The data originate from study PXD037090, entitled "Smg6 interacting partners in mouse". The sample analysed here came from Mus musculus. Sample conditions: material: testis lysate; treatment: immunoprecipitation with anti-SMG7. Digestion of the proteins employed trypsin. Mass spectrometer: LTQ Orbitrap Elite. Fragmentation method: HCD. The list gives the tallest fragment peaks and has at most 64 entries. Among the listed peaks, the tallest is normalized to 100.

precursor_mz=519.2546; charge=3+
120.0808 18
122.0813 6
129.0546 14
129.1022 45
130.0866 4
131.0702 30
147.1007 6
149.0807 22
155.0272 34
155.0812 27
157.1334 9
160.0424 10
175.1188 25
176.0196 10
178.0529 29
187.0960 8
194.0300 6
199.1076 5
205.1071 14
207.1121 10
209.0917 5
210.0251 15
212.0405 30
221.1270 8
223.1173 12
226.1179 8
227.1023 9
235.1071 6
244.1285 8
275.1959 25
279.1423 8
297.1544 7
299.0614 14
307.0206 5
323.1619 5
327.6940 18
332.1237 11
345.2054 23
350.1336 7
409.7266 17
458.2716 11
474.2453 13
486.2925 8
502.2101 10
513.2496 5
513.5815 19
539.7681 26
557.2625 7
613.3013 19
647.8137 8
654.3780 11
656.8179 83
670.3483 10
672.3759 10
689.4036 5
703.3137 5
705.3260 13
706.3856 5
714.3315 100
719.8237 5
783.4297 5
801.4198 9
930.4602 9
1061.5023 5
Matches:
- KDSFMEEGSTLRR | 99%
Elemental formula: C64H106N20O23S
Precursor error: -2.6 ppm
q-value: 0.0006
Organism: Mus musculus
Neutral mass: 1554.742 Da
Residues the ladder does not order: G8-R12
Matched peaks: 120.0808 (imm F), 175.1188 (y1), 207.1121 (internal SF-CO), 226.1179 (b2-H2O), 227.1023 (b2-NH3), 235.1071 (internal SF), 244.1285 (b2), 332.1237 (internal DSF-H2O), 345.2054 (y6++), 350.1336 (internal DSF), 409.7266 (y7++), 458.2716 (internal STLR), 474.2453 (y8++), 513.2496 (precursor-H2O+++), 513.5815 (precursor-NH3+++), 539.7681 (y9++), 613.3013 (y10++), 647.8137 (y11-H2O++), 656.8179 (y11++), 672.3759 (y6-NH3), 689.4036 (y6), 705.3260 (y12-H2O++), 714.3315 (y12++), 801.4198 (y7-NH3), 930.4602 (y8-NH3), 1061.5023 (y9-NH3)